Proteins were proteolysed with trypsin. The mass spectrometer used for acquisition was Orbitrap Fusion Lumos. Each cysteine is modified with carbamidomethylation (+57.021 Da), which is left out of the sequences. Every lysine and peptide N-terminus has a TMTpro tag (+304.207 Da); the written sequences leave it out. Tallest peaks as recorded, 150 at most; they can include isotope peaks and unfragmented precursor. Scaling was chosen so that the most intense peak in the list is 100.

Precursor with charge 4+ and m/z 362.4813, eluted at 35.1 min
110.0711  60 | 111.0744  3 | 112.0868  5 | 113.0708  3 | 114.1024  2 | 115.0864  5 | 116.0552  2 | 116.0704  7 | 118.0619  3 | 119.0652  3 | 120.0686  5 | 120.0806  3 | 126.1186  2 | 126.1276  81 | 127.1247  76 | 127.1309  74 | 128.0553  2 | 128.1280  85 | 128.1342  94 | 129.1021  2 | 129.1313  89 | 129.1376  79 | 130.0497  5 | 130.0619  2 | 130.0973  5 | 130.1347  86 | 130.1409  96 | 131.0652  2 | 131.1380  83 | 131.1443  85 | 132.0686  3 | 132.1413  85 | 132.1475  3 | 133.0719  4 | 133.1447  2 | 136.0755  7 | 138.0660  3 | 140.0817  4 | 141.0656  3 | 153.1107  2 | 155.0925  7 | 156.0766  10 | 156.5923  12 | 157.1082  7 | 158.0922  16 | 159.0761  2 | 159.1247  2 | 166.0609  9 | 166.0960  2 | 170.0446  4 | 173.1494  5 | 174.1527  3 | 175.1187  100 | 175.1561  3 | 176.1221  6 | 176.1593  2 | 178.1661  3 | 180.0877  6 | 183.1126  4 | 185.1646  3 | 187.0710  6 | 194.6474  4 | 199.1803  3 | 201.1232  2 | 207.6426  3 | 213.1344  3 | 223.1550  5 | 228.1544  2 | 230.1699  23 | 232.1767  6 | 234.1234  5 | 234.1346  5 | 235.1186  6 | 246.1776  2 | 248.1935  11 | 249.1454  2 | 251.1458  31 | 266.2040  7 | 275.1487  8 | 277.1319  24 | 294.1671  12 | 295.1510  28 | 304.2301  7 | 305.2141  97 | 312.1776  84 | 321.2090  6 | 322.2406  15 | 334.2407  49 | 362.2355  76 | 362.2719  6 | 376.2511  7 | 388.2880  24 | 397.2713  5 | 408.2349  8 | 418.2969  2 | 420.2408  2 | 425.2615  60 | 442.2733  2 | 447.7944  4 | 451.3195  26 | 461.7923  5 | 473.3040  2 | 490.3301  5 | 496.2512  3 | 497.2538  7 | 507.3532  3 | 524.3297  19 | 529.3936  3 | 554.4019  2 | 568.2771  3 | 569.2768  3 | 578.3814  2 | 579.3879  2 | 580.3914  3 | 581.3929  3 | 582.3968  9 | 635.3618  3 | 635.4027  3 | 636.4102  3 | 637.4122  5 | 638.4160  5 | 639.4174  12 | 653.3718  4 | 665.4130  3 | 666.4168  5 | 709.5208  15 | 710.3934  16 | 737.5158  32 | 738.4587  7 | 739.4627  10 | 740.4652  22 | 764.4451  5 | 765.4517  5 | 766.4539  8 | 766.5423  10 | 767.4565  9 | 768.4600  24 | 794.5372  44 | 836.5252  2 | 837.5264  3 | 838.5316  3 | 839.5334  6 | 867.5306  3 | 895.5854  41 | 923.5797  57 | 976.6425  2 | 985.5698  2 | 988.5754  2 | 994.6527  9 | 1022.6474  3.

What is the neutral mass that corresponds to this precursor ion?
1445.896 Da, i.e. (m/z − 1.00728) × 4.

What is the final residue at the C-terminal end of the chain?
Arginine, R.

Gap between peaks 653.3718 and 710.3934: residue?
The observed gap, 57.0216, agrees with the residue mass of glycine (G), 57.0215.

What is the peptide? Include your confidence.
KGEVIHR - 0.99

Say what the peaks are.
110.0711: Imm-H, 111.0744: Imm-H 13C, 112.0868: Imm-R-NH3, 126.1186: reporter, 126.1276: reporter, 127.1247: reporter, 127.1309: reporter, 128.1280: reporter, 128.1342: reporter, 129.1313: reporter, 129.1376: reporter, 130.1347: reporter, 130.1409: reporter, 131.1380: reporter, 131.1443: reporter, 132.1413: reporter, 132.1475: reporter, 133.1447: reporter, 156.5923: y2++, 157.1082: y1-H2O, 158.0922: y1-NH3, 159.0761: internal-GE-CO, 175.1187: y1, 176.1221: y1 13C, 187.0710: internal-GE, 213.1344: y3++, 294.1671: y2-H2O, 295.1510: y2-NH3, 305.2141: intact tag, 312.1776: y2, 408.2349: y3-NH3, 425.2615: y3, 524.3297: y4, 635.3618: y5-H2O, 653.3718: y5, 709.5208: a1, 710.3934: y6, 737.5158: b1, 766.5423: a2, 794.5372: b2, 895.5854: a3, 923.5797: b3, 994.6527: a4, 1022.6474: b4

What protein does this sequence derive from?
Gem-associated protein 5 (Gemin5, Q8BX17), residues 184 to 190.

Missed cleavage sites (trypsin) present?
1, namely after K1.